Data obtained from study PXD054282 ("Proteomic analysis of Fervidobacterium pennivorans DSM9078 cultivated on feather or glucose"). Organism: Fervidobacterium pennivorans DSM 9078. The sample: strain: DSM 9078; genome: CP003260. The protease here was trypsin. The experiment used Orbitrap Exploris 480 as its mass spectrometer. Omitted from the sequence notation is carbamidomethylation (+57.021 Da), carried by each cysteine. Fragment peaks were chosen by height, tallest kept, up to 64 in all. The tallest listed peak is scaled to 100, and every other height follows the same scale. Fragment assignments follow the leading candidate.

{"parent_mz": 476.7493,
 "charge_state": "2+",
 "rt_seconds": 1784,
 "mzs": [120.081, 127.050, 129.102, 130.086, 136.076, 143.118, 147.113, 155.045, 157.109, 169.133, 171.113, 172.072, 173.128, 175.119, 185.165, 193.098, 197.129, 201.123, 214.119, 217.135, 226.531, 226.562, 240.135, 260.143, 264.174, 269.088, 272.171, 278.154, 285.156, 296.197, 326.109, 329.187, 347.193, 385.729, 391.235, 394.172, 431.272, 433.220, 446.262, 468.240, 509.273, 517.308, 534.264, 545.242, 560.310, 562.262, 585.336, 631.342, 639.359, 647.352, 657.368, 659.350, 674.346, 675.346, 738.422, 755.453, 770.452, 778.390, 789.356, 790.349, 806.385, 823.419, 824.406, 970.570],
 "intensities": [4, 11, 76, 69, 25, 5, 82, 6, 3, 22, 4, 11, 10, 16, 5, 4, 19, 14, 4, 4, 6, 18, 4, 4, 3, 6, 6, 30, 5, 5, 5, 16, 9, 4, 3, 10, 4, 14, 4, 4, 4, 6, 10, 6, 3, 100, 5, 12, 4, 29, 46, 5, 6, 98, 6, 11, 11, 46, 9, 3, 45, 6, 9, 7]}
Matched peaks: y1 at 147.113, y2 at 278.154, y3 at 391.235, b3 at 433.220, b4 at 562.262, b5 at 675.346, b6 at 806.385, y1-H2O at 129.102, y1-NH3 at 130.086, y2-H2O at 260.143, b6-NH3 at 789.356, a4 at 534.264, a5 at 647.352, a6 at 778.390, precursor-NH3^2 at 468.240, F immonium at 120.081
Potential peptides:
- RFEELMK, high, 85%
- RFEEIMK, very low, 15%
Mods: none | Calculated monoisotopic mass: 951.4848 Da | Error: -0.8 ppm | Intensity explained: 60% | Bond coverage: 4 of 6 | Source protein: Rubrerythrin diiron-binding domain-containing protein (Ferpe_1144, H9UCK2) | Residues the ladder does not order: R1-E3
Looks chimeric with: GNNGITVIPEQKR (3+, m/z 475.93): b2 at 172.072, y1 at 175.119, y3 at 431.272, y5 at 657.368, y6 at 770.452, y8 at 970.570